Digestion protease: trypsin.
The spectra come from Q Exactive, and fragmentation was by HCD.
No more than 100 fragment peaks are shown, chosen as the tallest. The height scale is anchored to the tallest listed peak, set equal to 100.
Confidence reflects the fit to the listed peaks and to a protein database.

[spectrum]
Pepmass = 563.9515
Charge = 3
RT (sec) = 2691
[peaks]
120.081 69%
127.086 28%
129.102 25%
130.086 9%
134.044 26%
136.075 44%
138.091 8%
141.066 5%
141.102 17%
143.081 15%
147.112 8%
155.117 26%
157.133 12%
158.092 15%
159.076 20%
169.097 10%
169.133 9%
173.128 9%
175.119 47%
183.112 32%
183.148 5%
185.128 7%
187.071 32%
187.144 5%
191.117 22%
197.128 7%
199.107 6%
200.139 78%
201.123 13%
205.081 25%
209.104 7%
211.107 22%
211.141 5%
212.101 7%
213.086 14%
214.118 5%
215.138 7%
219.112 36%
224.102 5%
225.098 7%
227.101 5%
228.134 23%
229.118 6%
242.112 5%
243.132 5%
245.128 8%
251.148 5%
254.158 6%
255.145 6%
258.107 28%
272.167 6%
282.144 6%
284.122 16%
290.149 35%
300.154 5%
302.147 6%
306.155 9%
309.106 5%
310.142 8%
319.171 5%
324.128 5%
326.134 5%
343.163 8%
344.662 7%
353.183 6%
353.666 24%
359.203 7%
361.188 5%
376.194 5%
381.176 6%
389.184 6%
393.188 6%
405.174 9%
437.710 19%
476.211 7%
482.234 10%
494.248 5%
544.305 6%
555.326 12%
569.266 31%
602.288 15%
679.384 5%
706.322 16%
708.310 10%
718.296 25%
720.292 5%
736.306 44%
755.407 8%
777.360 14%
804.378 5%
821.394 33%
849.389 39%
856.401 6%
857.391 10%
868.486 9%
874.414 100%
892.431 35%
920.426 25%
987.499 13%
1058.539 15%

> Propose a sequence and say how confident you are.
NLDAAFALPAHSYSGR, 99%

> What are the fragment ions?
120.08	immonium F
136.08	immonium Y
158.09	y(1)-NH3
175.12	y(1)
200.14	a(2)
211.11	b(2)-NH3
228.13	b(2)
258.11	int DAA
290.15	int AAF
300.15	int LDA
302.15	y(3)-NH3
306.16	int PAH
319.17	y(3)
326.13	b(3)-NH3
343.16	b(3)
344.66	y(6)-H2O^2
353.67	y(6)^2
361.19	int AAFA
389.18	y(7)^2
393.19	int PAHS
405.17	int DAAF
437.71	y(8)^2
482.23	y(4)
494.25	y(9)^2
569.27	y(5)
706.32	y(6)
777.36	y(7)
856.40	y(8)-H2O
857.39	y(8)-NH3
874.41	y(8)
987.50	y(9)
1058.54	y(10)

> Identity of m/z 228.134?
For m/z 228.134, the assignment is b(2): the first 2 residues (NL), charge 1+.

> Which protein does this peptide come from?
Vitronectin (VTN, A0A6J0AW18), residues 275 to 290.